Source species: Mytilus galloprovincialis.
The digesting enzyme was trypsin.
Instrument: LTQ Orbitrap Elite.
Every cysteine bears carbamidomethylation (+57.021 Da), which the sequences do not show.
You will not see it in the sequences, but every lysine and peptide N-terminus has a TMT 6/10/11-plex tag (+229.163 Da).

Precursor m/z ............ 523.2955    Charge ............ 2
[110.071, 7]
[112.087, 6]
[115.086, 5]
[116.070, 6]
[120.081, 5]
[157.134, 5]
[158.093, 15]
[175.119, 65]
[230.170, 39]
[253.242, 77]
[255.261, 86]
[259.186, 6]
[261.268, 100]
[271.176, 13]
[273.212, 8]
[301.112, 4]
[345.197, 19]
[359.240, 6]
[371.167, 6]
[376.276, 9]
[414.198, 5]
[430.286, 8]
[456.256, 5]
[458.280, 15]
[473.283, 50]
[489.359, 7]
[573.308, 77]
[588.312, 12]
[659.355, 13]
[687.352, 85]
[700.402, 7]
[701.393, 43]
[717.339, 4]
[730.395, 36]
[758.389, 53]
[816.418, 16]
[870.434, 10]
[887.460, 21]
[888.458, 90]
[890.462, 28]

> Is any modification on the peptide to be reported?
The answer is no.

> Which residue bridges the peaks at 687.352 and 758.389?
The residue mass of alanine (A) is 71.037, which matches the gap of 71.037.

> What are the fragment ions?
y1	175.119
y3	359.240
y4	473.283
y5	588.312
y6	701.393
b1	345.197
b2	458.280
b3	573.308
b4	687.352
b5	758.389
y1-NH3	158.093
y2-NH3	271.176
y4-NH3	456.256
a2	430.286
a4	659.355
a5	730.395
int DNA	301.112
int IDNA	414.198
imm. R-NH3	112.087
intact tag	230.170

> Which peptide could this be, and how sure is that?
DIDNAIR
Assignment confidence: almost certain

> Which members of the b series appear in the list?
b1, b2, b3, b4 and b5.